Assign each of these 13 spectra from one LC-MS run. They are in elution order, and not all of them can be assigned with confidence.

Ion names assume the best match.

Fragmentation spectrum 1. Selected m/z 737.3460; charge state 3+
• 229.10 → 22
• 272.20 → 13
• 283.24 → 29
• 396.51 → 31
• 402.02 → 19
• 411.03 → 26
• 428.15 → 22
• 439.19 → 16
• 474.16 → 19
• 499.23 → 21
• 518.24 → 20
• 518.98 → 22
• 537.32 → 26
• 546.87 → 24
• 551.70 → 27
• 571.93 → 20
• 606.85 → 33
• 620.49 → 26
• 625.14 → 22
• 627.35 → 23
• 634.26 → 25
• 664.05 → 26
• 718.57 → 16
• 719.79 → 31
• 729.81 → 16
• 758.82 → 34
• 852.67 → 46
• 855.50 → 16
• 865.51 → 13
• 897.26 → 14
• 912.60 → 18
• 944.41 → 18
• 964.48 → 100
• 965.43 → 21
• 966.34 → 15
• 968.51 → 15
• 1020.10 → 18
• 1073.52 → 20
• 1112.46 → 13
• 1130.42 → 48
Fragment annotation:
  272.20 y2 +PR
  229.10 y4++ +KG
  855.50 y8
  912.60 y9 +G
  634.26 y13++
  719.79 y15++ +GD
  396.51 b4
  944.41 b9
  1073.52 b10 +E
  537.32 b10++
  1130.42 b11 +G
  1112.46 b11-H2O
Best hit: [+42.0106]-AGQPGYRGDEGPAGPEGDKGPR
Match probability: 75%
Next best: something unlisted (25%)

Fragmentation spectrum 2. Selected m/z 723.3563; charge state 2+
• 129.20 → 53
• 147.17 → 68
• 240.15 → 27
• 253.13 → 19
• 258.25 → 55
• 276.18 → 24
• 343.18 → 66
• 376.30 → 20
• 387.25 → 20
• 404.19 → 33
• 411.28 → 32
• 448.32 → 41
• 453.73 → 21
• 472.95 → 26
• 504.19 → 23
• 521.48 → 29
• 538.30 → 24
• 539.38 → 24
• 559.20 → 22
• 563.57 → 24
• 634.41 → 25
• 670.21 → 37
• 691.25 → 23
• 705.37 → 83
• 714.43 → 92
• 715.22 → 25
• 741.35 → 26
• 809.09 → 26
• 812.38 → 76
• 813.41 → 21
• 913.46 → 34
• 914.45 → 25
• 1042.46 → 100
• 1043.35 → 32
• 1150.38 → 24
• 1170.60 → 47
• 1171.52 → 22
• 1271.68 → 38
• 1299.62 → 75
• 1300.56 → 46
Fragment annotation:
  147.17 y1 +K
  276.18 y2 +E
  404.19 y3 +Q
  634.41 y5 +TE
  705.37 y6 +A
  1150.38 y10
  411.28 b3 +[+26.0157]-IRD
  670.21 b5 +QM
  741.35 b6 +A
  812.38 b7 +A
  913.46 b8 +T
  1042.46 b9 +E
  1170.60 b10 +Q
  1299.62 b11 +E
  129.20 y1-H2O
  387.25 y3-NH3
  714.43 prec-H2O++
  813.41 b7 iso1
  914.45 b8 iso1
  1043.35 b9 iso1
  1171.52 b10 iso1
  1300.56 b11 iso1
Best hit: [+26.0157]-IRDQMAATEQEK
Match probability: 45%
Next best: something unlisted (55%)

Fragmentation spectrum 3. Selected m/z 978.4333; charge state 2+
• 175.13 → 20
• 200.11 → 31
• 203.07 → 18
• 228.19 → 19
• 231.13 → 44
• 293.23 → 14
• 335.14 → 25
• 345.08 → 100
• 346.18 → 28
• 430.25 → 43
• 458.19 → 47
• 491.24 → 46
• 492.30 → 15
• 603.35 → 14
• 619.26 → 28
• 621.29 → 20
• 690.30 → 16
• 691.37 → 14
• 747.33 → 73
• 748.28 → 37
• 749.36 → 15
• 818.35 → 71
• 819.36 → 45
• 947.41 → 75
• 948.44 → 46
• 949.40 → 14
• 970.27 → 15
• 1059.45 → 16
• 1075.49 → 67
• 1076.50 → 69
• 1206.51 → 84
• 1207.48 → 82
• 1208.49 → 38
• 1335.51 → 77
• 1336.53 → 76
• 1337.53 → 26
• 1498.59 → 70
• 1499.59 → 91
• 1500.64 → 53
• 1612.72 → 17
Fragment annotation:
  175.13 y1 +R
  335.14 y2 +C[+57.0215]
  491.24 y4 +GV
  619.26 y5 +Q
  690.30 y6 +A
  747.33 y7 +G
  818.35 y8 +A
  947.41 y9 +E
  1075.49 y10 +Q
  1206.51 y11 +M
  1335.51 y12 +E
  1498.59 y13 +Y
  231.13 b2 +TQ[+0.9840]
  345.08 b3 +N
  458.19 b4 +I
  621.29 b5 +Y
  603.35 b5-H2O
  203.07 a2
  970.27 prec-NH3++
  492.30 y4 iso1
  748.28 y7 iso1
  819.36 y8 iso1
  948.44 y9 iso1
  1336.53 y12 iso1
Best hit: TQ[+0.9840]NIYEMQEAGAQGVC[+57.0215]R
Match probability: 90%
Next best: none
Monoisotopic mass: 1954.8513 Da
Share of listed intensity explained: 66%
Order taken from the database: T1-Q2, G14-V15

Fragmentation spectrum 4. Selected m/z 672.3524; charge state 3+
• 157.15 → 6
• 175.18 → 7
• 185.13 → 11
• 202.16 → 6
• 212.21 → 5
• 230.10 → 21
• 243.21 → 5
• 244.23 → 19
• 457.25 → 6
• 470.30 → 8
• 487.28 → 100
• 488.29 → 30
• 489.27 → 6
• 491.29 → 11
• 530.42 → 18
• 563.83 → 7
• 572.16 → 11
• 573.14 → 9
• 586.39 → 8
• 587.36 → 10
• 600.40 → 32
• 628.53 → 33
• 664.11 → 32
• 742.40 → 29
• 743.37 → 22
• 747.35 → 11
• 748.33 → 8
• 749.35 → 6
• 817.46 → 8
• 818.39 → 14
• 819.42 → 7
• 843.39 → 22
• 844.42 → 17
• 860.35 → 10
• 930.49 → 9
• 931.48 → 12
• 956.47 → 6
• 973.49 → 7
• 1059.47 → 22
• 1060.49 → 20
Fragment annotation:
  175.18 y1 +R
  487.28 y4 +PSQ
  244.23 y4++
  600.40 y5 +L
  742.40 y7 +AA
  843.39 y8 +T
  956.47 y9 +L
  230.10 b2 +[+57.0215]-AT
  817.46 b7
  930.49 b8 +I
  1059.47 b9 +E
  530.42 b9++
  157.15 y1-H2O
  212.21 b2-H2O
  628.53 b11-H2O++
  202.16 a2
  664.11 y12++ or b12-H2O++
  488.29 y4 iso1
Best hit: [+57.0215]-ATNSEKEIELTAALPSQR
Match probability: 70%
Next best: something unlisted (30%)

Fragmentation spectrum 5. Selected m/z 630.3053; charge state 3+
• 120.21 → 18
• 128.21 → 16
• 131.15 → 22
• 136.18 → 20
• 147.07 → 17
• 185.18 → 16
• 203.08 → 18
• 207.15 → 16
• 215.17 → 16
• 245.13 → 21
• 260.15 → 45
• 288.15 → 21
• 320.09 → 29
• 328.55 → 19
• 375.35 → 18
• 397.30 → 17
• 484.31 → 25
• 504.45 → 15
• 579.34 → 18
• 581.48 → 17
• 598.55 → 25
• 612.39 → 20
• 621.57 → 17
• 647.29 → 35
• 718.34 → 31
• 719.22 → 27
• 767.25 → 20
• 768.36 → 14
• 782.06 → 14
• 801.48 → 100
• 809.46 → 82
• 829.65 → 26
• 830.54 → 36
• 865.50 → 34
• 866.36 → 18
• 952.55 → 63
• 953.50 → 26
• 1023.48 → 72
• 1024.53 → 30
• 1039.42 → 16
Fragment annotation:
  147.07 y1 +K
  260.15 y2 +I
  397.30 y3 +H
  484.31 y4 +S
  647.29 y5 +Y
  718.34 y6 +A
  865.50 y7 +F
  952.55 y8 +S
  1023.48 y9 +A
  801.48 y14++
  288.15 b2 +[+57.0215]-TE
  767.25 b6
  120.21 imm F
  136.18 imm Y
  953.50 y8 iso1
  1024.53 y9 iso1
Best hit: [+57.0215]-TEPNMHVASFAYSHIK
Match probability: 55%
Next best: TE[+57.0215]PNMHVASFAYSHIK (15%); something unlisted (30%)
The site of the modification is ambiguous.

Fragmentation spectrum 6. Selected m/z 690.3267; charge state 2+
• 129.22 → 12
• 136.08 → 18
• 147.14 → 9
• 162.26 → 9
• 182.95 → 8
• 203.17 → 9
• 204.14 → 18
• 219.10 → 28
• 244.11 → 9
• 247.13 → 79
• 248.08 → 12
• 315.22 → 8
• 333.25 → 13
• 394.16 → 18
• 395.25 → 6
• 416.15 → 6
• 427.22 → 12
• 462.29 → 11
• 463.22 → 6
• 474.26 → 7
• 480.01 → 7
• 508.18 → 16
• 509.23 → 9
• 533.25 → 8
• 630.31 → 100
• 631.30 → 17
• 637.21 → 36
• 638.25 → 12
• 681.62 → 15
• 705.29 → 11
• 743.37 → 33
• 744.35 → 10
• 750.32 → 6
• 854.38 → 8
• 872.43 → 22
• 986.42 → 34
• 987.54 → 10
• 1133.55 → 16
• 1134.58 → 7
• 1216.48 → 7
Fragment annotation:
  147.14 y1 +K
  204.14 y2 +G
  333.25 y3 +E
  462.29 y4 +E
  533.25 y5 +A
  630.31 y6 +P
  743.37 y7 +L
  872.43 y8 +E
  986.42 y9 +N
  1133.55 y10 +F
  247.13 b2 +[+26.0157]-YG
  394.16 b3 +F
  508.18 b4 +N
  637.21 b5 +E
  750.32 b6 +L
  315.22 y3-H2O
  854.38 y8-H2O
  1216.48 b11-NH3
  219.10 a2
  681.62 prec-H2O++
  136.08 imm Y
  395.25 b3 iso1
  631.30 y6 iso1
  638.25 b5 iso1
  744.35 y7 iso1
  987.54 y9 iso1
  1134.58 y10 iso1
Best hit: [+26.0157]-YGFNELPAEEGK
Match probability: 85%
Next best: something unlisted (15%)
Monoisotopic mass: 1378.6405 Da
Share of listed intensity explained: 83%
Order taken from the database: Y1-G2

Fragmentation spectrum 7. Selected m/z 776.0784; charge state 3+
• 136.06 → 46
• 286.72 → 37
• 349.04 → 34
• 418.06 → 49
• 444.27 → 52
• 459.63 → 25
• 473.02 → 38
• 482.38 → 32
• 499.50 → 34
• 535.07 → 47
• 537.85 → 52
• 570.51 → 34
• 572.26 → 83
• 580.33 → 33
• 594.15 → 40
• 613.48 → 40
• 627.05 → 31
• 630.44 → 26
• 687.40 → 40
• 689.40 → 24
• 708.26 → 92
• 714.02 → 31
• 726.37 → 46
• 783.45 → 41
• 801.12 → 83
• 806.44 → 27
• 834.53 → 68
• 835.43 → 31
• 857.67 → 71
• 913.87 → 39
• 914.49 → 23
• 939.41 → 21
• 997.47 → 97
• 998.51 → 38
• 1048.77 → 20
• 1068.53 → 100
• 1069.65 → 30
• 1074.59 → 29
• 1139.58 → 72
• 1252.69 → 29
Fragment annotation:
  444.27 y4
  572.26 y5 +K
  286.72 y5++
  687.40 y6 +D
  834.53 y7 +F
  997.47 y8 +Y
  499.50 y8++
  1068.53 y9 +A
  1139.58 y10 +A
  570.51 y10++
  1252.69 y11 +L
  627.05 y11++
  801.12 y14++ +GYQ
  857.67 y15++ +L
  913.87 y16++ +L
  714.02 y18+++ +QK[+57.0215]
  613.48 b5
  726.37 b6 +L
  783.45 b7 +G
  1074.59 b9 +YQ
  537.85 b9++
  594.15 b10++ +L
  136.06 imm Y
  835.43 y7 iso1
  998.51 y8 iso1
  1069.65 y9 iso1
Best hit: ADQK[+57.0215]LLGYQLAAYFDKPTAR
Match probability: 45%
Next best: [+57.0215]-ADQKLLGYQLAAYFDKPTAR (15%); AD[+57.0215]QKLLGYQLAAYFDKPTAR (10%); something unlisted (30%)
The site of the modification is ambiguous.

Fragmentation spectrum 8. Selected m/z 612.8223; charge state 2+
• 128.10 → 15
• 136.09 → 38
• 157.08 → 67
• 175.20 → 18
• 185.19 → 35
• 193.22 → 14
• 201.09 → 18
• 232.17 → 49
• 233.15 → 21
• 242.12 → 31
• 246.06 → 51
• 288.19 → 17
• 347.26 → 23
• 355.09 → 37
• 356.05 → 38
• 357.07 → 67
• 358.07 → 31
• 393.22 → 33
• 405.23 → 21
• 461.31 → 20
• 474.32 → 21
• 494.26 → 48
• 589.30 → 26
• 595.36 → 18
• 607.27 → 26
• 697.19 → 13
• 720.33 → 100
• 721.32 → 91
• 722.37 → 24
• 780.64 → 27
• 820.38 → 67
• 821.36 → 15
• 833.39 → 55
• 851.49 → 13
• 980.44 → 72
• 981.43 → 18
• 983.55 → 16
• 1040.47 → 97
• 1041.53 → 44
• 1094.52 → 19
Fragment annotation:
  175.20 y1 +R
  232.17 y2 +G
  347.26 y3 +N[+0.9840]
  494.26 y4 +F
  607.27 y5 +I
  721.32 y6 +N
  820.38 y7 +V
  983.55 y8 +Y
  1040.47 y9 +G
  185.19 b2 +AL
  242.12 b3 +G
  405.23 b4 +Y
  589.30 y5-H2O
  157.08 a2
  136.09 imm Y
  722.37 y6 iso1
  821.36 y7 iso1
  1041.53 y9 iso1
Best hit: ALGYVNIFN[+0.9840]GR
Match probability: 98%
Next best: none
Monoisotopic mass: 1223.6299 Da
Share of listed intensity explained: 51%
Order taken from the database: A1-L2

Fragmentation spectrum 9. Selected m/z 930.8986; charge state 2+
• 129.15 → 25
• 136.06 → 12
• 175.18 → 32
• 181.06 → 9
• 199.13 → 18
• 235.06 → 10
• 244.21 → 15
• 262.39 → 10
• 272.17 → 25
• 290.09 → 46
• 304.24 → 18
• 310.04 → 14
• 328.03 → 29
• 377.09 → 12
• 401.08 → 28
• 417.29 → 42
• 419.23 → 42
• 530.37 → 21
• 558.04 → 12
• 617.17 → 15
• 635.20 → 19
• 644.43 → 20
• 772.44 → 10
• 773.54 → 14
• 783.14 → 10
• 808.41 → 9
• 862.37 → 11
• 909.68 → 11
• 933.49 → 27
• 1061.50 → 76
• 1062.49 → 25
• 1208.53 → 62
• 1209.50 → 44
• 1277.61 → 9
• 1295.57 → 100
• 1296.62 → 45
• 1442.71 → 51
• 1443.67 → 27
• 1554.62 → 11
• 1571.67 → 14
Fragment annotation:
  175.18 y1 +R
  304.24 y2 +E
  417.29 y3 +L
  530.37 y4 +I
  644.43 y5 +N
  772.44 y6 +Q
  1061.50 y8 +EC[+57.0215]
  1208.53 y9 +F
  1295.57 y10 +S
  1442.71 y11 +F
  1571.67 y12 +E
  290.09 b2 +[+42.0106]-SC[+57.0215]
  419.23 b3 +E
  1277.61 y10-H2O
  272.17 b2-H2O
  401.08 b3-H2O
  635.20 b5-H2O
  1062.49 y8 iso1
  1209.50 y9 iso1
  1296.62 y10 iso1
  1443.67 y11 iso1
Best hit: [+42.0106]-SC[+57.0215]EFSFEC[+57.0215]QNILER
Match probability: 85%
Next best: something unlisted (15%)
Monoisotopic mass: 1859.7818 Da
Share of listed intensity explained: 73%
Order taken from the database: S1-C2, E7-C8

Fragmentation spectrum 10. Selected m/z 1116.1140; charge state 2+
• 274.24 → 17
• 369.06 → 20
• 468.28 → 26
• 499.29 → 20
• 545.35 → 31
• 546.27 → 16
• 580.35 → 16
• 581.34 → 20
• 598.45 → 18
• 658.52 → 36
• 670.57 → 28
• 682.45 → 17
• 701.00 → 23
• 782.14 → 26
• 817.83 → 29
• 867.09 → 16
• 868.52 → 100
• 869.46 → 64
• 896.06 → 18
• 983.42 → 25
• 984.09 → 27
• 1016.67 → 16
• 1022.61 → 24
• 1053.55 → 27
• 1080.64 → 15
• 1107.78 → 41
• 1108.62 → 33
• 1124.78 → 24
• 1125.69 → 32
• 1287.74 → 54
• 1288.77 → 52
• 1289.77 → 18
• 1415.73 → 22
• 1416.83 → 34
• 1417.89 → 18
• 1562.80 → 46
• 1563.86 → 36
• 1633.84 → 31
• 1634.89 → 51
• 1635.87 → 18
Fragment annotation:
  274.24 y2 +VR
  545.35 y5 +AAE
  658.52 y6 +L
  868.52 y8 +PL
  1053.55 y9 +K[+57.0215]
  1124.78 y10 +A
  1287.74 y11 +Y
  1415.73 y12 +Q
  1562.80 y13 +F
  782.14 y13++
  1633.84 y14 +A
  817.83 y14++
  867.09 y15++ +V
  1080.64 y19++
  499.29 b5
  598.45 b6 +V
  682.45 b12++
  580.35 b6-H2O
  581.34 b6-NH3
  869.46 y8 iso1
  1288.77 y11 iso1
  1563.86 y13 iso1
Best hit: ALQEGVAFQYAK[+57.0215]PLLAAEVR
Match probability: 90%
Next best: none
Monoisotopic mass: 2230.2110 Da
Share of listed intensity explained: 60%
Order taken from the database: L2-G5, P13-L14, A16-E18, V19-R20

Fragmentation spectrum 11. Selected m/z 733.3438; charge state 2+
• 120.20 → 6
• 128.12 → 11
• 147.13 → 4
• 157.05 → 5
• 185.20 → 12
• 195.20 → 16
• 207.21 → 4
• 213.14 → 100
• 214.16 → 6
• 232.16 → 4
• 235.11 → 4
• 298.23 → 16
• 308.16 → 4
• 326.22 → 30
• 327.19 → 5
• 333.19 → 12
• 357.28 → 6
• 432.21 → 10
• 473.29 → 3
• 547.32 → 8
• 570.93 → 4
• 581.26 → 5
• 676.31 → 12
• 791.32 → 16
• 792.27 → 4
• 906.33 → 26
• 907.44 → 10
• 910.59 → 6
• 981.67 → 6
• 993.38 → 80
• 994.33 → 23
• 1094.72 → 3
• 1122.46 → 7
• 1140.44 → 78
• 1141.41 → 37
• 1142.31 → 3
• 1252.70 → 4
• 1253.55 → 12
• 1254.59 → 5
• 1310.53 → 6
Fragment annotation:
  232.16 y2 +GR
  333.19 y3 +T
  432.21 y4 +V
  547.32 y5 +D
  676.31 y6 +E
  791.32 y7 +D
  906.33 y8 +D
  993.38 y9 +S
  1140.44 y10 +F
  570.93 y10++
  1253.55 y11 +I
  1310.53 y12 +G
  213.14 b2 +[+42.0106]-IG
  326.22 b3 +I
  473.29 b4 +F
  157.05 y1-H2O
  1122.46 y10-H2O
  195.20 b2-H2O
  308.16 b3-H2O
  128.12 a1
  185.20 a2
  298.23 a3
  120.20 imm F
  792.27 y7 iso1
  907.44 y8 iso1
  994.33 y9 iso1
  1141.41 y10 iso1
  1254.59 y11 iso1
Best hit: [+42.0106]-IGIFSDDEDVTGR
Match probability: 80%
Next best: something unlisted (20%)

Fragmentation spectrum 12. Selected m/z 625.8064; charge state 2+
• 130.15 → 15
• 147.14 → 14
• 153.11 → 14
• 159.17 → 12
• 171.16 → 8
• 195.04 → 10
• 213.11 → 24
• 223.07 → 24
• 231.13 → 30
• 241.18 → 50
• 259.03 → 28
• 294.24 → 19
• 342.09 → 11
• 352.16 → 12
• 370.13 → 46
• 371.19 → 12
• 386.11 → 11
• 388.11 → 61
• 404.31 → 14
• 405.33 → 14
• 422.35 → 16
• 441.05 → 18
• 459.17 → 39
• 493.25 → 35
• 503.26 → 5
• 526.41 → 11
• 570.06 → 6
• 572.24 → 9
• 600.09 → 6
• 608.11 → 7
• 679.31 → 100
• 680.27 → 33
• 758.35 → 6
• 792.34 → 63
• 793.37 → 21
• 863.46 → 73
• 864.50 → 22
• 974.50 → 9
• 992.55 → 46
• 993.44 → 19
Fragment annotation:
  147.14 y1 +K
  294.24 y2 +F
  422.35 y3 +Q
  493.25 y4 +A
  679.31 y5 +W
  792.34 y6 +I
  863.46 y7 +A
  992.55 y8 +E
  259.03 b2 +[+42.0106]-DT
  388.11 b3 +E
  459.17 b4 +A
  572.24 b5 +I
  758.35 b6 +W
  404.31 y3-H2O
  974.50 y8-H2O
  370.13 b3-H2O
  441.05 b4-H2O
  231.13 a2
  130.15 a1 or y1-NH3
  159.17 imm W
  371.19 b3-H2O iso1
  680.27 y5 iso1
  793.37 y6 iso1
  864.50 y7 iso1
  993.44 y8 iso1
Best hit: [+42.0106]-DTEAIWAQFK
Match probability: 85%
Next best: something unlisted (15%)
Monoisotopic mass: 1249.5979 Da
Share of listed intensity explained: 78%
Order taken from the database: D1-T2

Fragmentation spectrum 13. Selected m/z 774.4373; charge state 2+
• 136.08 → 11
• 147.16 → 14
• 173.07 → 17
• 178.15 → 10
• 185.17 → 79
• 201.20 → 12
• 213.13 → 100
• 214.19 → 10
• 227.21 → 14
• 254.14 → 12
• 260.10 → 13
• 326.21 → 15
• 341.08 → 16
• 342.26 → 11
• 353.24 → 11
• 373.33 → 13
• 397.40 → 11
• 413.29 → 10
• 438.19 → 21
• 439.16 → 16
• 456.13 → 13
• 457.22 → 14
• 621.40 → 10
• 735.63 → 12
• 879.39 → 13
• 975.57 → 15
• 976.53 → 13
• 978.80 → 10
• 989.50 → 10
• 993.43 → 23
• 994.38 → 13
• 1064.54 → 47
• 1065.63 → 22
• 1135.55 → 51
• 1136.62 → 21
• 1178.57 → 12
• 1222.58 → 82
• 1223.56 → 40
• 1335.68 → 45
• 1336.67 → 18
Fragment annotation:
  147.16 y1 +K
  260.10 y2 +L
  373.33 y3 +L
  621.40 y5 +TF
  993.43 y8 +T[+27.9949]EN
  1064.54 y9 +A
  1135.55 y10 +A
  1222.58 y11 +S
  1335.68 y12 +L
  213.13 b2 +VL
  326.21 b3 +L
  413.29 b4 +S
  975.57 y8-H2O
  185.17 a2
  994.38 y8 iso1
  1065.63 y9 iso1
  1136.62 y10 iso1
  1223.56 y11 iso1
  1336.67 y12 iso1
Best hit: VLLSAAT[+27.9949]ENTFLLK
Match probability: 85%
Next best: something unlisted (15%)
Monoisotopic mass: 1546.8607 Da
Share of listed intensity explained: 70%
Order taken from the database: V1-L2, T7-N9, T10-F11

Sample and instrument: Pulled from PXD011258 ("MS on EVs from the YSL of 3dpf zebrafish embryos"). The sample originates from Danio rerio. Experimental condition: material: extracellular vesicles. Digest: trypsin. Measured on LTQ Orbitrap (HCD). Fragment masses are of low resolution, good to about 0.5 m/z.